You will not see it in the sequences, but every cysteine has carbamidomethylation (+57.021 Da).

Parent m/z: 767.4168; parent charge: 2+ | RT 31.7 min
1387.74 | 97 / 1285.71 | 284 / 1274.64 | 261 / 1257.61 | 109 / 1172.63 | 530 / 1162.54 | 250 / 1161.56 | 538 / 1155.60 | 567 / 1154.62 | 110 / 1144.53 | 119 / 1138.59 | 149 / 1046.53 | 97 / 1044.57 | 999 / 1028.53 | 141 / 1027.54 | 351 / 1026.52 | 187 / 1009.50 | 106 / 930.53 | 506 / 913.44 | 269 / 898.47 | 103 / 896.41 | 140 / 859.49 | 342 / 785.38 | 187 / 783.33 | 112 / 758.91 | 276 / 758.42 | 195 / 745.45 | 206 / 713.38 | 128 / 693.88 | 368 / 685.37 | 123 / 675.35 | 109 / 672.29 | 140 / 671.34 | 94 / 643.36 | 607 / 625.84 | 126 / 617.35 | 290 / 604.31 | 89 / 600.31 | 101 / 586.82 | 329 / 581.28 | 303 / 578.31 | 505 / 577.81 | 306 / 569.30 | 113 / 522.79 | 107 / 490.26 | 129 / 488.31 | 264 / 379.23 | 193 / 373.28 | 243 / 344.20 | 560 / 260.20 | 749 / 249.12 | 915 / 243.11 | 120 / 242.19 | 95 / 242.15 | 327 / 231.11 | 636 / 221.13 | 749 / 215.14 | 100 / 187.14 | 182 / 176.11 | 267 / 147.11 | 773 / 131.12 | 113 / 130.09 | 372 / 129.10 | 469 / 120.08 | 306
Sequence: FTIQNANKEDILK
Estimated confidence: 99%
Close rivals: none close
PTMs: none | Chemical formula: C68H112N18O22 | Precursor mass error: -0.5 ppm | Intensity explained: 83% | Cleavages seen: 12 of 12 | Residues whose order the peaks leave open: none
Annotation: 1044.57: y9; 249.12: b2; 147.11: y1; 221.13: a2; 260.20: y2; 231.11: b2-H2O; 643.36: y11++; 1155.60: y10-NH3; 344.20: b3-H2O; 1161.56: b10; 1172.63: y10; 930.53: y8; 578.31: y10-NH3++; 129.10: y1-H2O; 130.09: y1-NH3; 693.88: y12++; 1027.54: y9-NH3; 859.49: y7; 586.82: y10++; 242.15: internal IQ; 120.08: immonium F; 577.81: y10-H2O++; 581.28: b10++; 617.35: y5; 1285.71: y11; 758.91: precursor-NH3++; 488.31: y4; 1274.64: b11; 373.28: y3; 745.45: y6; 758.42: precursor-H2O++; 187.14: internal TI-CO; 490.26: b4; 243.11: internal QN; 1144.53: b10-NH3; 1154.62: y10-H2O; 675.35: b6; 1257.61: b11-NH3; 522.79: y9++; 215.14: internal TI; 1046.53: b9; 242.19: y2-H2O; 604.31: b5

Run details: Conditions of this sample: run type: standard. Fragmentation: HCD. These are synthetic peptides, not a digest.